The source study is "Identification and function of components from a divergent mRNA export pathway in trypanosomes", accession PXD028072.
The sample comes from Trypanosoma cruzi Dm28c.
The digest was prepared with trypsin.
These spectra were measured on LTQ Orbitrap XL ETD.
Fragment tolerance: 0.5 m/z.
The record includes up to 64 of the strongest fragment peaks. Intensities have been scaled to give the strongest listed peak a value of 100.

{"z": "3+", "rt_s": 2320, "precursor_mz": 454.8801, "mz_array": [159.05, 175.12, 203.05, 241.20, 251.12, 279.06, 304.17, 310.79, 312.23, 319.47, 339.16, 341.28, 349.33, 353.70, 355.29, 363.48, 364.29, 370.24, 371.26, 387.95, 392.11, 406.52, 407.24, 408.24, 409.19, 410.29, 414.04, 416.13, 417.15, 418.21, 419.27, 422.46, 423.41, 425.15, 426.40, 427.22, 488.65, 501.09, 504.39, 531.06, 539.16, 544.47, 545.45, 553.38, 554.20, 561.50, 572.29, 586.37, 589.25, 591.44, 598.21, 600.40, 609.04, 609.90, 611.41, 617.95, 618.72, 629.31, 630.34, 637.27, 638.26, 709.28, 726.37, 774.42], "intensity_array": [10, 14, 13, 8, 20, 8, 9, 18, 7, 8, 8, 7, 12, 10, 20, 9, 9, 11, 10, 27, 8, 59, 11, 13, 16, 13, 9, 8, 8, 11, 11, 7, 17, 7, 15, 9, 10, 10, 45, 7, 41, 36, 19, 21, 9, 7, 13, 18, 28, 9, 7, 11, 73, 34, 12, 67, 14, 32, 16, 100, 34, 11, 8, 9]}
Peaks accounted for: imm W (159.05), y1 (175.12), b2-NH3 (241.20), y2 (304.17), b3-NH3 (370.24), y5^2+ (387.95), y7^2+ (488.65), y8^2+ (553.38), b5 (589.25), y9^2+ (617.95), y4 (637.27), y4 13C (638.26), b6 (726.37), y5 (774.42)
Sequence: KEEAMHWFER
Assignment confidence: confident
Modified residues: none | Molecular formula: C61H87N17O17S | Explained intensity: 31% | Bonds covered: 7 of 9 | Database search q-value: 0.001 | From protein: Large ribosomal subunit protein uL5 (C3747_124g69, A0A2V2V804) | Location: 162-171 | Protein's organism: Trypanosoma cruzi | Order taken from the database: A4-M5, W7-F8